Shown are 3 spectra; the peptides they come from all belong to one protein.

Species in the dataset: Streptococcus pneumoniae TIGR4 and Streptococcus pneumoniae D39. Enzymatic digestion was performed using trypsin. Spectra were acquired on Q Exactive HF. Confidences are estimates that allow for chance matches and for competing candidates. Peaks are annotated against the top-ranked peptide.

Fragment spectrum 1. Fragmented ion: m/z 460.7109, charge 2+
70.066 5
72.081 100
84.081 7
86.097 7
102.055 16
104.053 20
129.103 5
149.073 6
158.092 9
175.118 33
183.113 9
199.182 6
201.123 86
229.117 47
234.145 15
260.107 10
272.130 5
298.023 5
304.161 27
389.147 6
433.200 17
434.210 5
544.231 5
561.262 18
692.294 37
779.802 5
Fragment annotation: 175.118 y_1 | 304.161 y_2 | 433.200 y_3 | 561.262 y_4 | 692.294 y_5 | 229.117 b_2 | 158.092 y_1-NH3 | 544.231 y_4-NH3 | 272.130 y_4-H2O++ | 201.123 a_2 | 260.107 MQ internal | 389.147 EMQ internal | 72.081 V immonium | 102.055 E immonium | 104.053 M immonium
Best candidate: VEMQEER [almost certain]

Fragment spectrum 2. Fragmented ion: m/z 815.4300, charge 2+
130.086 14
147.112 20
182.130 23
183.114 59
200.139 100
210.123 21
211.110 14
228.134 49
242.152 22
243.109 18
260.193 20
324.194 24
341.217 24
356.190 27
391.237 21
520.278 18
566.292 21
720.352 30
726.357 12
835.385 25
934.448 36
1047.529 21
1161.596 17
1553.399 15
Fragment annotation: 147.112 y_1 | 260.193 y_2 | 391.237 y_3 | 520.278 y_4 | 720.352 y_6 | 835.385 y_7 | 934.448 y_8 | 1047.529 y_9 | 1161.596 y_10 | 228.134 b_2 | 341.217 b_3 | 130.086 y_1-NH3 | 210.123 b_2-H2O | 211.110 b_2-NH3 | 324.194 b_3-NH3 | 566.292 b_5-NH3 | 200.139 a_2 | 243.109 QN internal | 356.190 LQN internal
Best candidate: QVLQNIVDAEEMIK [almost certain]

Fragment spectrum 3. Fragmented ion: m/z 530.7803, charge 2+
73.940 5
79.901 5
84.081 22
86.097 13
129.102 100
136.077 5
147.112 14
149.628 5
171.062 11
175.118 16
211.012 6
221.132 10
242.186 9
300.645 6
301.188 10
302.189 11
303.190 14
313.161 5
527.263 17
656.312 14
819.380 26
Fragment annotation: 175.118 y_1 | 527.263 y_5 | 656.312 y_6 | 819.380 y_7 | 242.186 b_2 | 84.081 K-NH3 immonium | 86.097 L/I immonium | 136.077 Y immonium
Best candidate: LKYESGAHR [almost certain]

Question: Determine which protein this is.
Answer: Peptide chain release factor 1 (prfA, Q04KR4, Streptococcus pneumoniae).

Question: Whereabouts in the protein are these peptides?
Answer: QVLQNIVDAEEMIK (55-68), LKYESGAHR (177-185), VEMQEER (256-262).

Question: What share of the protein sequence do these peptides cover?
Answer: 8%, that is 30 of 359 residues.